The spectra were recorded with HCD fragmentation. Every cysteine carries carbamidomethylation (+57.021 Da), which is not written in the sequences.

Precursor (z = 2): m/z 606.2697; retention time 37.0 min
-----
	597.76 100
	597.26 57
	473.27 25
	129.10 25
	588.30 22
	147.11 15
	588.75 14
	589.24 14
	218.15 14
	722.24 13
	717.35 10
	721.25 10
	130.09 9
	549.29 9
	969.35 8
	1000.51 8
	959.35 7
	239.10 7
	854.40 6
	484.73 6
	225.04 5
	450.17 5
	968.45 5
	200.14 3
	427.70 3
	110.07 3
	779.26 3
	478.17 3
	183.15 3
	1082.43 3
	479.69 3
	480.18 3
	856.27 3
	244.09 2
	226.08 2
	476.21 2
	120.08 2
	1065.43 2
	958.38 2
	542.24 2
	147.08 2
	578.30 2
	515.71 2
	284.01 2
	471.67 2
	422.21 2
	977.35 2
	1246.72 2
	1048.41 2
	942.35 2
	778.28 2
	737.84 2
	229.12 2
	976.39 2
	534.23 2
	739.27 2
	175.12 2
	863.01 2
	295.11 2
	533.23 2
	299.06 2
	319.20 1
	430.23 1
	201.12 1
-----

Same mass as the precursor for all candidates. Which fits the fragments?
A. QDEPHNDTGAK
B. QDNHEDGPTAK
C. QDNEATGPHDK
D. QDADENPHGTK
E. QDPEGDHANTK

Answer: B
Matched b and y fragment ions: 7 for A, 14 for B, 8 for C, 6 for D and 6 for E.

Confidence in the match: 0.99
Fragment annotation:
precursor-NH3++ 597.76
precursor-H2O++ 597.26
y5 473.27
y1-H2O 129.10
y6 588.30
y1 147.11
y2 218.15
b6-NH3 722.24
y7 717.35
b6-H2O 721.25
y1-NH3 130.09
y8 854.40
y9++ 484.73
y9 968.45
y2-H2O 200.14
y8++ 427.70
Imm-H 110.07
b7-NH3 779.26
b4-NH3 478.17
b2 244.09
b2-H2O 226.08
y9-NH3++ 476.21
b10 1065.43
y10++ 542.24
b9-NH3 977.35
b10-NH3 1048.41
b7-H2O 778.28
b6 739.27
y10-H2O++ 533.23
y3 319.20
y2-NH3 201.12